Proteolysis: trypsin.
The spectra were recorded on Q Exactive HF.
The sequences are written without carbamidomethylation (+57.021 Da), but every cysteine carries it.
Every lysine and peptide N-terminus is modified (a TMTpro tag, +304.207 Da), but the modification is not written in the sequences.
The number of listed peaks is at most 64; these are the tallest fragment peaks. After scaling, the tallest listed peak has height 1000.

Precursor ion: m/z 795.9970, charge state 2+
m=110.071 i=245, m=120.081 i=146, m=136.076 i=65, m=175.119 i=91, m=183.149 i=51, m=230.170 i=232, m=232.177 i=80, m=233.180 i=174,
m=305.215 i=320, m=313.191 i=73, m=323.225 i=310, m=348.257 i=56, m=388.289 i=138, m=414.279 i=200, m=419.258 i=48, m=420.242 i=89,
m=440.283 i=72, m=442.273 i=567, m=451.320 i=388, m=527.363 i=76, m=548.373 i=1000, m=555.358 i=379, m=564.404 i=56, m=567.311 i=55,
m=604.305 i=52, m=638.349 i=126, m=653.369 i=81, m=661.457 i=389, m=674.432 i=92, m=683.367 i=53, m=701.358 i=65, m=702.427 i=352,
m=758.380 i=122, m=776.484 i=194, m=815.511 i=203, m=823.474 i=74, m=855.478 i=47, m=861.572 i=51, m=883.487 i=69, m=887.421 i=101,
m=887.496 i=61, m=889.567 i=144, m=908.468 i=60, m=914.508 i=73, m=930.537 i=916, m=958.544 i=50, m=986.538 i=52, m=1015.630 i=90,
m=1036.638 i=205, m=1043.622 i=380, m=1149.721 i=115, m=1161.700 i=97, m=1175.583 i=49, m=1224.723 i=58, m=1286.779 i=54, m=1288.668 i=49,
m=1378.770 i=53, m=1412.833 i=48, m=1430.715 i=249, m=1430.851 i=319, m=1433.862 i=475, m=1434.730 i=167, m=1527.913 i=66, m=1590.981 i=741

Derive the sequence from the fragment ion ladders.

The neutral mass calculated from the precursor m/z 795.9970 and charge 2+ is 1589.979 Da.

y ladder, starting at 19.018 for water plus a proton, read from the C-terminus:
y1 451.320: +432.302 = K(+304.21)
y2 548.373: +97.053 = P
y3 661.457: +113.084 = L/I
y4 776.484: +115.027 = D
y5 889.567: +113.083 = L/I
y6 1036.638: +147.071 = F
y7 1149.721: +113.083 = L/I
Delta (MH+ - last y): 441.27 = H with the terminal +304.21

b ladder (N-terminus first), start = proton (1.007):
b1 442.273: +441.266 = H with the terminal +304.21
b2 555.358: +113.085 = L/I
b3 702.427: +147.069 = F
b4 815.511: +113.084 = L/I
b5 930.537: +115.026 = D
b6 1043.622: +113.085 = L/I
Mass difference, last b ion to MH+ minus H2O: 529.35 = a gap that may be K(+304.21) + P (this step gives no order)

The matched peptide reads HLFLDLPK and has a calculated mass of 1589.979 Da. The masses do not tell L from I, so that choice is not read from the ladders.

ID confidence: 99%
Peak identities:
110.071  H immonium
120.081  F immonium
305.215  intact tag
414.279  a1
442.273  b1
451.320  y1
527.363  a2
548.373  y2
555.358  b2
661.457  y3
674.432  a3
702.427  b3
776.484  y4
815.511  b4
889.567  y5
930.537  b5
1015.630  a6
1036.638  y6
1043.622  b6
1149.721  y7
1590.981  prec